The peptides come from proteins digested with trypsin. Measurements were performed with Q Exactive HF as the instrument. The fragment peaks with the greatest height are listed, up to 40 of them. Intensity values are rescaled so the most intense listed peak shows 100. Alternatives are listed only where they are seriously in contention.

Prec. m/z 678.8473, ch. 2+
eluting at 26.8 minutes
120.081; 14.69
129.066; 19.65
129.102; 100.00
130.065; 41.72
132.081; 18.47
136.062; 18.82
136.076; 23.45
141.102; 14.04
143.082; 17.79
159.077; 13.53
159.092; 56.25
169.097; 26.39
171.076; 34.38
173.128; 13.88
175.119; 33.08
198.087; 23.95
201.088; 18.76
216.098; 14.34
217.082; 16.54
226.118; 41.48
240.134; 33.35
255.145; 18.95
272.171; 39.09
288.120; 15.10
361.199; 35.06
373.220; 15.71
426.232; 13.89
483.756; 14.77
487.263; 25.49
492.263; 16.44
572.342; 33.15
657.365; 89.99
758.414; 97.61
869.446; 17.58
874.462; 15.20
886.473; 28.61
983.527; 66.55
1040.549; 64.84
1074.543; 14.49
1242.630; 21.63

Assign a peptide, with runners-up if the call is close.
#1 GASTGPQTGINTPR, probability 0.99

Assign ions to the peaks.
b2 (129.066); AS internal (159.077); y1 (175.119); b3-H2O (198.087); b3 (216.098); PQ internal (226.118); y2-NH3 (255.145); y2 (272.171); y3 (373.220); INTP internal (426.232); y9-NH3(2+) (483.756); y4 (487.263); y9(2+) (492.263); y6 (657.365); y7 (758.414); y8-NH3 (869.446); y8 (886.473); y9 (983.527); y10 (1040.549)

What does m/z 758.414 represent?
It is y7 at m/z 758.414: the last 7 residues (TGINTPR), charge 1+.

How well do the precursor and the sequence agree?
Compared with the calculated m/z (678.8469), the error amounts to +0.5 ppm.

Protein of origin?
Fatty acid synthase subunit beta (Aud_002838, A0A8E0QND9, Aspergillus udagawae), residues 3 to 16 (other genes whose proteins hold it: 5).

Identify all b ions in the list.
b2 and b3.